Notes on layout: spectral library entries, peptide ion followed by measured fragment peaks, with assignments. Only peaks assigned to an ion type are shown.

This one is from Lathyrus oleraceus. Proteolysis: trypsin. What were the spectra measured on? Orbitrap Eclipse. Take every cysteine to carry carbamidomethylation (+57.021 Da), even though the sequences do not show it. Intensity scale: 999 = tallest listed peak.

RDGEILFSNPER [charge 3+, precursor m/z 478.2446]
102.054 36 <imm. E>, 120.080 900 <imm. F>, 158.091 46 <y1-NH3>, 175.118 309 <y1>,
199.108 33 <int(PE-CO)>, 202.081 33 <int(SN)>, 227.101 49 <int(PE)>, 233.163 139 <int(LF-CO)>,
261.158 78 <int(LF)>, 272.134 327 <b2>, 366.179 46 <y6-H2O++>, 384.187 169 <y3-NH3>,
401.213 415 <y3>, 430.203 72 <a4>, 458.199 673 <b4>, 498.233 73 <y4-NH3>,
515.257 260 <y4>, 543.288 291 <a5>, 571.283 999 <b5>, 585.263 42 <y5-NH3>,
602.289 814 <y5>, 656.372 303 <a6>, 684.367 719 <b6>, 731.349 80 <y6-H2O>,
732.334 67 <y6-NH3>, 749.357 841 <y6>, 803.443 59 <a7>, 831.430 90 <b7>,
862.445 79 <y7>
Confidence: very strong

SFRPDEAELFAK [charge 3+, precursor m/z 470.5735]
102.055 185 <imm. E>, 120.081 776 <imm. F>, 129.102 335 <y1-H2O>, 130.086 249 <y1-NH3>,
147.113 415 <y1>, 173.092 83 <int(EA-CO)>, 200.139 125 <y2-H2O>, 201.087 102 <int(EA)>,
207.113 861 <a2>, 213.087 81 <int(PD)>, 215.139 120 <int(EL-CO)>, 218.150 652 <y2>,
233.165 116 <int(LF-CO)>, 235.108 67 <b2>, 243.134 94 <int(EL)>, 261.160 99 <int(LF)>,
314.172 71 <int(AEL)>, 342.130 68 <int(PDE)>, 365.219 616 <y3>, 366.670 109 <b6++>,
369.189 240 <int(RPD)>, 372.193 82 <int(ELF-H2O)>, 390.203 66 <int(ELF)>, 391.210 277 <b3>,
478.303 527 <y4>, 498.232 135 <int(RPDE)>, 516.257 209 <int(FRPD)>, 579.302 123 <y10-H2O++>,
588.307 365 <y10++>, 589.336 187 <y5-H2O>, 603.290 999 <b5>, 607.346 422 <y5>,
652.836 90 <y11-H2O++>, 661.842 245 <y11++>, 678.383 274 <y6>, 704.337 262 <a6>,
714.322 71 <b6-H2O>, 732.332 994 <b6>, 775.374 122 <a7>, 789.416 65 <y7-H2O>,
803.369 353 <b7>, 904.417 88 <a8>, 932.411 300 <b8>
Confidence: very strong